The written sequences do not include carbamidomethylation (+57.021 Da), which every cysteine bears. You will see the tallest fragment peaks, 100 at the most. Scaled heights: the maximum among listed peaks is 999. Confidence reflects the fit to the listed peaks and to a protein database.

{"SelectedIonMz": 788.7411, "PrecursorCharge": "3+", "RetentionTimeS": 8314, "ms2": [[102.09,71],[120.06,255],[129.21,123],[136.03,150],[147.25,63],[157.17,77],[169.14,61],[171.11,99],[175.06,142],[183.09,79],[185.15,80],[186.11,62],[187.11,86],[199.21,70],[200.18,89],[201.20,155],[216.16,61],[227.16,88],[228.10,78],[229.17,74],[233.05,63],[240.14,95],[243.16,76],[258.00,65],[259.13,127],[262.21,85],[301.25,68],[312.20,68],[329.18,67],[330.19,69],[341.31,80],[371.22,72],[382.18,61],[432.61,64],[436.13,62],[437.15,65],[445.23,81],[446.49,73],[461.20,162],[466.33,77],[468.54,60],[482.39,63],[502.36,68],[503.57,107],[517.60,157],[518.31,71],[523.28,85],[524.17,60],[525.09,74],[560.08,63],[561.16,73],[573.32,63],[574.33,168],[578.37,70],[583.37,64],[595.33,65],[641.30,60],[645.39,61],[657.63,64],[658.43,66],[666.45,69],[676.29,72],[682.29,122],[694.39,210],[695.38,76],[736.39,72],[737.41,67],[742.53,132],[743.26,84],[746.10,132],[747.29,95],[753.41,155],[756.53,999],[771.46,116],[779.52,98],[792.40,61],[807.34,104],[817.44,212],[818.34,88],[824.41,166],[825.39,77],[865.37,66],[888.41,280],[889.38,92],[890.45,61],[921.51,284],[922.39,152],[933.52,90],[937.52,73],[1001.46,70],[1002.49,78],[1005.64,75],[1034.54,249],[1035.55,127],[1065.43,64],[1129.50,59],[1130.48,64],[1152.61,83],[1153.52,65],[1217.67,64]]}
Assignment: no peptide assigned
Measured neutral mass: 2363.201 Da

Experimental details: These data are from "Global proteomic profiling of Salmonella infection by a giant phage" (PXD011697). The origin of the sample is Salmonella phage SPN3US. The sample: material: cells; medium: M9CA medium with glucose. Proteolysis: trypsin. Spectra were acquired on Orbitrap Fusion Lumos. Low-resolution MS/MS; allow 0.5 m/z on fragment masses.